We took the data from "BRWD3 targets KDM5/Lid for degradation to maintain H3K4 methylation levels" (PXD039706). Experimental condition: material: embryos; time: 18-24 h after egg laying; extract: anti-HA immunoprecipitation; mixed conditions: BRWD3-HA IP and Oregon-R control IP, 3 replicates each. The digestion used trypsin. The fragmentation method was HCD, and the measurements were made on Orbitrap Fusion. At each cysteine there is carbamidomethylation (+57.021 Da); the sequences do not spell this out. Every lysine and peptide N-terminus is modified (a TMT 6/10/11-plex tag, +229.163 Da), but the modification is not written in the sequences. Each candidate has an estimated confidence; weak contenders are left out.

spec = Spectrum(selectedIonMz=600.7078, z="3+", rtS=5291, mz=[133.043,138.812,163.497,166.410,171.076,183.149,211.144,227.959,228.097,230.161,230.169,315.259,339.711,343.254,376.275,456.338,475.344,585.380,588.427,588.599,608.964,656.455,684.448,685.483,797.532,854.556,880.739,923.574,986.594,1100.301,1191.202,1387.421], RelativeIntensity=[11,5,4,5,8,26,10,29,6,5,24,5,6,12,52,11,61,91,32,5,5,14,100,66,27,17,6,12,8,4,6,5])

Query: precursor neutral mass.
Take the m/z, subtract 1.00728, multiply what remains by 3, and you get 1799.102 Da.

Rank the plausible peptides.
- ILEVIGCTPLVK (very high, 99%)

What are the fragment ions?
133.04	immonium C(cam)
183.15	internal PL-CO
211.14	internal PL
230.17	tag ion
315.26	a1
343.25	b1
376.28	y1
456.34	b2
475.34	y2
585.38	b3
588.43	y3
656.46	a4
684.45	b4
685.48	y4
797.53	b5
854.56	b6